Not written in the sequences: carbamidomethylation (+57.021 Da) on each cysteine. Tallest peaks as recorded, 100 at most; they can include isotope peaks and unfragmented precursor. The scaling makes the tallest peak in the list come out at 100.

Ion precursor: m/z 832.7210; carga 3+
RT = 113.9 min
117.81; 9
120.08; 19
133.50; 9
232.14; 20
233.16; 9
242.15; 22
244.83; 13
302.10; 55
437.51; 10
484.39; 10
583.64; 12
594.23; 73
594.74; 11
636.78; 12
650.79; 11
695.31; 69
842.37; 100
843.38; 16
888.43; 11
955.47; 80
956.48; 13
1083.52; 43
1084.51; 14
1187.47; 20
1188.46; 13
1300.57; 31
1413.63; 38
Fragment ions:
mz,ion
232.14,y2 +GR
695.31,y6
842.37,y7 +F
955.47,y8 +I
1083.52,y9 +Q
1187.47,b11
594.23,b11++
1300.57,b12 +I
1413.63,b13 +L
242.15,LQ internal
120.08,immonium F
843.38,y7 isotope
956.48,y8 isotope
Best hit: TLGHNESM[Oxidation]ADDILQIFSNFDGR
Reliability: probable
Modifications: oxidation on M8
Elemental formula: C106H162N30O38S
Calculated mass: 2495.1387 Da
Bonds covered: 7 of 21
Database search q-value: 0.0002
Neutral mass: 2495.141 Da

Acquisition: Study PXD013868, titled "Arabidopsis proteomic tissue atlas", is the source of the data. In terms of species, the sample is from Arabidopsis thaliana. The sample: strain: Columbia-0; genotype: wild type. Peptides were produced with trypsin as the protease. Instrument = Q Exactive HF; fragmentation = HCD.